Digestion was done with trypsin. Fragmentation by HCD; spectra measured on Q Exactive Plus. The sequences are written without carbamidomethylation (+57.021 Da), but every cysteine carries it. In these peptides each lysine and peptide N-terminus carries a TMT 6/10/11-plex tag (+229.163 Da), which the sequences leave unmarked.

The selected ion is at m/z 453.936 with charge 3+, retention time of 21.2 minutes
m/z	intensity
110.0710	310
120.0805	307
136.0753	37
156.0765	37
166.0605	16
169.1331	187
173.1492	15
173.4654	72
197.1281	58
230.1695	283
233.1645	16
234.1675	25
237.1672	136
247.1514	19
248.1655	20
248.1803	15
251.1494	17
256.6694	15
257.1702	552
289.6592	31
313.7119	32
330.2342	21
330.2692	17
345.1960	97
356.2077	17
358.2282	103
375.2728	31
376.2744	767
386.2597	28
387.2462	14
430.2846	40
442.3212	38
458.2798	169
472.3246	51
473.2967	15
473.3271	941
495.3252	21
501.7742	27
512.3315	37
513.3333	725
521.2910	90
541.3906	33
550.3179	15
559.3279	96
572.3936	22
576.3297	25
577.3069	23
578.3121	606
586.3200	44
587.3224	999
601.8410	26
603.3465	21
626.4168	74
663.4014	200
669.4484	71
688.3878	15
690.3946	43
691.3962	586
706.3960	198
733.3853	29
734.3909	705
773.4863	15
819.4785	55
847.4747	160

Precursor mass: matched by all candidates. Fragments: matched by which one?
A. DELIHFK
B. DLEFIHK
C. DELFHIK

Option B. Matched b and y ions stand at 5 for A, 12 for B and 8 for C.

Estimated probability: 0.90
Assignments: 587.3224 (b3); 376.2744 (y1); 513.3333 (y2); 734.3909 (b4); 257.1702 (y2^2); 110.0710 (imm. H); 120.0805 (imm. F); 230.1695 (intact tag); 706.3960 (a4); 458.2798 (b2); 847.4747 (b5); 345.1960 (b1); 559.3279 (a3); 626.4168 (y3); 819.4785 (a5); 430.2846 (a2); 313.7119 (y3^2); 495.3252 (y2-H2O); 251.1494 (internal-IH); 773.4863 (y4); 387.2462 (y4^2)